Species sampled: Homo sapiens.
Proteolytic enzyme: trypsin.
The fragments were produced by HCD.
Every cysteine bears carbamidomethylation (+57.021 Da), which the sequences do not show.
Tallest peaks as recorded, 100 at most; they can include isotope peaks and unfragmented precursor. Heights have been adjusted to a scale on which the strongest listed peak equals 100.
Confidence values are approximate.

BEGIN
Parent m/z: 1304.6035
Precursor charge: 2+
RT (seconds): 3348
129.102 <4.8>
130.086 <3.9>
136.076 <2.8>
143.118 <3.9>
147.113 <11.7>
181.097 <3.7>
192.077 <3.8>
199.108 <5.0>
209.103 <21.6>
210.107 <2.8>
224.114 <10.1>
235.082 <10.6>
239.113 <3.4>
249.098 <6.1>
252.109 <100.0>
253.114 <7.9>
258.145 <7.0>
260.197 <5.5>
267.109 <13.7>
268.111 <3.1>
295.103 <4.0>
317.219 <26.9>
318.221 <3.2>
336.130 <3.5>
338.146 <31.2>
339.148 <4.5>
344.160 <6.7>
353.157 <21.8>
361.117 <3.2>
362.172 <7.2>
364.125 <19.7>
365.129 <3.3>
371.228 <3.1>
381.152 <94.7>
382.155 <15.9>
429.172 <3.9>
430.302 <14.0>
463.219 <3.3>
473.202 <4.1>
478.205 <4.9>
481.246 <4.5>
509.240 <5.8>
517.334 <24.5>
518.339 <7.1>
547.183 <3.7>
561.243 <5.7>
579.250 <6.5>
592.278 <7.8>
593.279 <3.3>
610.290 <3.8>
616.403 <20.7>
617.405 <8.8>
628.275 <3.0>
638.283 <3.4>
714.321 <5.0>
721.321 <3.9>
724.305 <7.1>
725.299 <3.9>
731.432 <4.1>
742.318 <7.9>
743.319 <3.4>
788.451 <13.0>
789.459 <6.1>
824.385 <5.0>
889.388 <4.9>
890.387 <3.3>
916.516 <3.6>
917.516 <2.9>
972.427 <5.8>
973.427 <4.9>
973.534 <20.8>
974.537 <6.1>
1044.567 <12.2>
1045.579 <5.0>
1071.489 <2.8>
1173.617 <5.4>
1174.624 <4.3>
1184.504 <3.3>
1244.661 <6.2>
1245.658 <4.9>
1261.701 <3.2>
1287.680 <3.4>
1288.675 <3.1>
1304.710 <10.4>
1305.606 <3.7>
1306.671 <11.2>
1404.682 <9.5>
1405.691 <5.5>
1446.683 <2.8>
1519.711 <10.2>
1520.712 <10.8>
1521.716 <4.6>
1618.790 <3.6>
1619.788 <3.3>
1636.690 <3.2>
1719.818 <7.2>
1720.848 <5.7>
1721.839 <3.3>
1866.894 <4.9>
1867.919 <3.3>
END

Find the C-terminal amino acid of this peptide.
Lysine, i.e. K.

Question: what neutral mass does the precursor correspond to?
Subtract 1.00728 from the m/z and multiply the result by 2: 2607.192 Da.

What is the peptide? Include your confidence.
{"(carb)-AHEPTYFTVDCAEAGQGDVSIGIK": "99%"}

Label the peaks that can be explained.
m/z 147.11: y1
m/z 260.20: y2
m/z 317.22: y3
m/z 430.30: y4
m/z 517.33: y5
m/z 616.40: y6
m/z 731.43: y7
m/z 788.45: y8
m/z 916.52: y9
m/z 973.53: y10
m/z 1044.57: y11
m/z 1173.62: y12
m/z 1244.66: y13
m/z 1404.68: y14
m/z 1519.71: y15
m/z 1618.79: y16
m/z 1719.82: y17
m/z 1866.89: y18
m/z 252.11: b2
m/z 381.15: b3
m/z 478.21: b4
m/z 579.25: b5
m/z 742.32: b6
m/z 889.39: b7
m/z 129.10: y1-H2O
m/z 130.09: y1-NH3
m/z 561.24: b5-H2O
m/z 724.31: b6-H2O
m/z 972.43: b8-H2O
m/z 1071.49: b9-H2O
m/z 224.11: a2
m/z 353.16: a3
m/z 714.32: a6
m/z 181.10: PT-H2O internal
m/z 199.11: PT internal
m/z 239.11: HE-CO internal
m/z 249.10: HE-H2O internal
m/z 258.15: SIG internal
m/z 267.11: HE internal
m/z 344.16: PTY-H2O internal
m/z 361.12: CAE internal
m/z 362.17: PTY internal
m/z 371.23: SIGI internal
m/z 463.22: FTVD internal
m/z 509.24: PTYF internal
m/z 610.29: PTYFT internal
m/z 136.08: Imm-Y
m/z 253.11: b2 isotope
m/z 268.11: HE internal isotope
m/z 318.22: y3 isotope
m/z 382.16: b3 isotope
m/z 518.34: y5 isotope
m/z 617.41: y6 isotope
m/z 743.32: b6 isotope
m/z 789.46: y8 isotope
m/z 890.39: b7 isotope
m/z 917.52: y9 isotope
m/z 973.43: b8-H2O isotope
m/z 974.54: y10 isotope
m/z 1045.58: y11 isotope
m/z 1174.62: y12 isotope
m/z 1245.66: y13 isotope
m/z 1405.69: y14 isotope
m/z 1520.71: y15 isotope
m/z 1521.72: y15 2nd isotope
m/z 1619.79: y16 isotope

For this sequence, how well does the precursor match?
The error is +0.5 ppm relative to the theoretical m/z of 1304.6028.

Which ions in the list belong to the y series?
y1, y2, y3, y4, y5, y6, y7, y8, y9, y10, y11, y12, y13, y14, y15, y16, y17 and y18.

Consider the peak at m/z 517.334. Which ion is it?
It is y5 at m/z 517.334: the last 5 residues (SIGIK), charge 1+.